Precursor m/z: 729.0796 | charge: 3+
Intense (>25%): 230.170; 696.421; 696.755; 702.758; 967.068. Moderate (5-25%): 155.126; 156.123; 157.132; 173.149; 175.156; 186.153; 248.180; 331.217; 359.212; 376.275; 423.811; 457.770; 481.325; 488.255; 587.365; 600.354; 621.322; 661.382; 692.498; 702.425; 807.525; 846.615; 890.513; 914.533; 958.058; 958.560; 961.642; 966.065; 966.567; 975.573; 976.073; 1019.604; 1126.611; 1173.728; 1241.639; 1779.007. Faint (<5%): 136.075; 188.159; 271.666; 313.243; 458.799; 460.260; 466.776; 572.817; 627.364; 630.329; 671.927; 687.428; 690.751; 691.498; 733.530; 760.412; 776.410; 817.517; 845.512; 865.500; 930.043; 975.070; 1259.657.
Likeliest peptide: [TMT6plex]-EEK[TMT6plex]S[Phospho]PDDLK[TMT6plex]K[TMT6plex] [high, 99%]
PTMs: a TMT 6/10/11-plex tag on the N-terminus, a TMT 6/10/11-plex tag on K3, phosphorylation on S4, a TMT 6/10/11-plex tag on K9 and a TMT 6/10/11-plex tag on K10
Elemental formula: C82[13C]16H166N17[15N]4O31P
Theoretical neutral mass: 2184.2214 Da
Precursor mass error: -2.0 ppm
Intensity explained: 51%
Cleavages seen: 8 of 9
Protein's organism: Homo sapiens
Neutral mass: 2184.217 Da
Order not shown by the fragments: P5-D6
Explained peaks:
376.28,y1
733.53,y2
846.62,y3
423.81,y3^2
961.64,y4
481.33,y4^2
1173.73,y6
587.37,y6^2
359.21,b1
488.26,b2
845.51,b3
914.53,b4-H3PO4
457.77,b4-H3PO4^2
1126.61,b6-H3PO4
1241.64,b7-H3PO4
621.32,b7-H3PO4^2
331.22,a1
460.26,a2
817.52,a3
696.42,precursor-H3PO4^3
230.17,cleaved tag
696.76,precursor-H3PO4^3 iso1

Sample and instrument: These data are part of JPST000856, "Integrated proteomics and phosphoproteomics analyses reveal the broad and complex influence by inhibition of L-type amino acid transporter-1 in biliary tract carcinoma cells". organism=Homo sapiens. The sample: strain: HuCCT1; material: biliary tract cancer cells; extract: IMAC phosphopeptide enrichment. Cleavage enzyme: trypsin. Mass spectrometer: Q Exactive.